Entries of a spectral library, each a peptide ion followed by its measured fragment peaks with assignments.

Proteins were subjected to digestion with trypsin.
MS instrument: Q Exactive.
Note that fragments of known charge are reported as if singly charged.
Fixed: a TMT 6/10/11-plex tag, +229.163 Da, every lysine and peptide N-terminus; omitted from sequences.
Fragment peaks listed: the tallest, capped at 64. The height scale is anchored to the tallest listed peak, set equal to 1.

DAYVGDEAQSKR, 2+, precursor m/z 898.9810
138.055 <0.03> 156.123 <0.04> 159.133 <0.03>
173.150 <0.05> 175.119 <0.15>[y1] 176.160 <0.04>
186.153 <0.03> 188.160 <0.03> 230.171 <0.36>[tag ion]
248.181 <0.06> 273.213 <0.08> 345.197 <0.38>[b1]
376.276 <0.02> 388.240 <0.14>[a2] 416.235 <0.31>[b2]
473.329 <0.05> 515.351 <0.02>[y2-17] 532.378 <0.02>[y2]
551.304 <0.16>[a3] 559.377 <0.03> 579.299 <0.39>[b3]
602.383 <0.03>[y3-17] 619.410 <0.03>[y3] 650.372 <0.05>[a4]
678.367 <0.12>[b4] 735.388 <0.03>[b5] 792.431 <0.03>
801.478 <0.03>[y5-17] 818.506 <0.15>[y5] 850.416 <0.26>[b6]
882.461 <0.02> 887.516 <0.02> 889.976 <0.06>[p-18^2]
929.537 <0.02>[y6-18] 930.522 <0.07>[y6-17] 947.548 <0.41>[y6]
979.458 <0.07>[b7] 1044.553 <0.03> 1050.495 <0.03>[b8]
1062.573 <0.04>[y7] 1102.571 <0.06>[y8-17] 1119.597 <0.20>[y8]
1178.554 <0.03>[b9] 1201.638 <0.02>[y9-17] 1218.666 <0.12>[y9]
1297.649 <0.04> 1381.728 <0.08>[y10] 1435.737 <0.03>[y11-17]
1452.766 <0.38>[y11] 1458.814 <0.04> 1484.740 <0.02>
1567.794 <0.05> 1581.808 <0.03> 1594.845 <0.03>[a11]
1621.812 <0.06> 1622.845 <0.03>[b11] 1624.814 <0.08>
1638.829 <0.17> 1640.853 <0.15> 1641.839 <0.38>
1736.924 <0.11> 1761.915 <0.03> 1779.931 <0.23>
1796.957 <1.00>[p]
Certainty: 99%